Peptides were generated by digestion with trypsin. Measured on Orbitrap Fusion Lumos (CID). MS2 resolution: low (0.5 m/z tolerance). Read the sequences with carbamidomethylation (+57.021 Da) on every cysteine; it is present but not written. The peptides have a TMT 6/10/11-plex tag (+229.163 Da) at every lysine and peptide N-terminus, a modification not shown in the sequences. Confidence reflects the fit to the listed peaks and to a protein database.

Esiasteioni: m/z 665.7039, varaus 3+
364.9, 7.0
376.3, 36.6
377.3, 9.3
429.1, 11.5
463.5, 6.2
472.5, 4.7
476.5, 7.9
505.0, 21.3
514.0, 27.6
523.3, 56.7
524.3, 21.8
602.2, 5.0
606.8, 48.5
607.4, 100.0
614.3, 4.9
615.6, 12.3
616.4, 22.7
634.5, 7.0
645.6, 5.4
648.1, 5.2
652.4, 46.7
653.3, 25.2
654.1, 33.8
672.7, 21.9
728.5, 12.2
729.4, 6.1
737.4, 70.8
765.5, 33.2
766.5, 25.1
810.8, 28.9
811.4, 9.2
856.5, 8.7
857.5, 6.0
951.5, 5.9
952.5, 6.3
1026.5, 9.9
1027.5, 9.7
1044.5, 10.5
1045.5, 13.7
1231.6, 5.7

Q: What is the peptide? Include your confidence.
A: GAQEIQSTWLEFK
Posterior probability: 99%

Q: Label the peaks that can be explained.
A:
mz,ion
364.9,b5++
376.3,y1
377.3,y1 13C
429.1,b6++
463.5,b7-H2O++
472.5,b7++
476.5,y5++
514.0,b8-H2O++
523.3,y2
524.3,y2 13C
606.8,b9-H2O++
652.4,y3
653.3,y3 13C
672.7,b10++
728.5,b5
729.4,b5 13C
737.4,b11++
765.5,y4
810.8,b12++ or y11-H2O++
856.5,b6
857.5,b6 13C
951.5,y5
1026.5,b8-H2O
1044.5,b8

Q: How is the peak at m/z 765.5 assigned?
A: Ion y4 is the peak at m/z 765.5: the last 4 residues (LEFK), charge 1+.

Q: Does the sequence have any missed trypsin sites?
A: None were missed.

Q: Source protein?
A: BLOC-3 complex member HPS1 (HPS1, Q92902), residues 440 to 452.